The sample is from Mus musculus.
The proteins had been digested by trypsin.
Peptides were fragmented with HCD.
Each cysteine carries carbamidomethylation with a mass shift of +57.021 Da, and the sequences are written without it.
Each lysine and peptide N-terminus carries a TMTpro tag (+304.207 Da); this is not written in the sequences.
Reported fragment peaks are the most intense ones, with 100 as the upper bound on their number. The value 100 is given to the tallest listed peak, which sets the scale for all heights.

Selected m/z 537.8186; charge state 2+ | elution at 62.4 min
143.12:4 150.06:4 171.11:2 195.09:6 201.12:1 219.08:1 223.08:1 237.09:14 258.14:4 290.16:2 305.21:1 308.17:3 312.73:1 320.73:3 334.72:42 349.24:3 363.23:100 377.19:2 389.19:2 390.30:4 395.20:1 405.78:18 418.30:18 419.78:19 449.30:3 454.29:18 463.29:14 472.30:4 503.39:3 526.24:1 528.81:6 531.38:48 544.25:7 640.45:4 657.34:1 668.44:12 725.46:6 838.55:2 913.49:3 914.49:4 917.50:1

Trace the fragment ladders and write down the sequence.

Precursor at m/z 537.8186 and 2+, hence neutral mass 1073.623 Da.

y series from the C-terminal end, starting value H2O + H+ (19.018):
y1 150.06: +131.04 = M
y2 237.09: +87.03 = S
y? 544.25: +307.16 = an open gap
y? 657.34: +113.09 = L/I
Last y -> MH+ (whole peptide): 417.29 = L/I with the terminal +304.21

Beginning at a proton (1.007), read the b ions from the N-terminus:
b1 418.30: +417.29 = L/I with the terminal +304.21
b2 531.38: +113.08 = L/I
b3 668.44: +137.06 = H
b4 725.46: +57.02 = G
b5 838.55: +113.09 = L/I
(MH+ - H2O) less the final b ion: 218.07 = possibly A + M(+15.99), or M + S

Match: LIHGLSM, calculated mass 1073.623 Da. The mass differences alone cannot distinguish L from I.

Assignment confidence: confident, 98%
Assignments:
150.06  y1
237.09  y2
544.25  y5
657.34  y6
418.30  b1
531.38  b2
668.44  b3
725.46  b4
363.23  b4^2+
838.55  b5
419.78  b5^2+
463.29  b6^2+
219.08  y2-H2O
389.19  y4-H2O
526.24  y5-H2O
454.29  b6-H2O^2+
390.30  a1
503.39  a2
640.45  a3
528.81  parent-H2O^2+
143.12  int. GL-CO
171.11  int. GL
195.09  int. HG
201.12  int. LS
258.14  int. GLS
308.17  int. IHG
395.20  int. HGLS
305.21  tag ion